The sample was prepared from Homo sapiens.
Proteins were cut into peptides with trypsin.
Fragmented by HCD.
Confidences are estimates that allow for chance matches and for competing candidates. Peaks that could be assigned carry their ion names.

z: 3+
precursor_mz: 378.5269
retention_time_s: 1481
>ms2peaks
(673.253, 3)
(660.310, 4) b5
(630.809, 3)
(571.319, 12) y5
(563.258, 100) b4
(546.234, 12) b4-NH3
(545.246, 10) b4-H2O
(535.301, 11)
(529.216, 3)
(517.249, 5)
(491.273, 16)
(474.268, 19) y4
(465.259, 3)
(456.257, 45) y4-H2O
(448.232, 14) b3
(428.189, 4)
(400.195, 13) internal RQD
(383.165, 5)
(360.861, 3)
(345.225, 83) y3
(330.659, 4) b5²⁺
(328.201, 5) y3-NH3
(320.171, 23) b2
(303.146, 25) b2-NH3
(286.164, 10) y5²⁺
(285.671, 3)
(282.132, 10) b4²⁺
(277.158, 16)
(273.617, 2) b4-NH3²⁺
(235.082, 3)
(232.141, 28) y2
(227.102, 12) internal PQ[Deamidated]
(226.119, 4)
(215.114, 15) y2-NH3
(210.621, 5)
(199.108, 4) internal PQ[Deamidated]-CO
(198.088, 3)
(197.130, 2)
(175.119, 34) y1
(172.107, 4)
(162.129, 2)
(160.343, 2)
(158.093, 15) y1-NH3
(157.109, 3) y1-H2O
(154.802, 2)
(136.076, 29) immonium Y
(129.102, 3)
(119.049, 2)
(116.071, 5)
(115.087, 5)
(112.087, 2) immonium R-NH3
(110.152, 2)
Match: YRQDPQ[Deamidated]LGR, almost certain
Modified residues: deamidation on Q6 | Chemical formula: C48H76N16O16 | Matched intensity: 82% | Bonds covered: 7 of 8 | From protein: Nucleotide exchange factor SIL1 (SIL1, Q9H173) | Taxon: Homo sapiens | Precursor neutral mass: 1132.559 Da | Order taken from the database: Y1-R2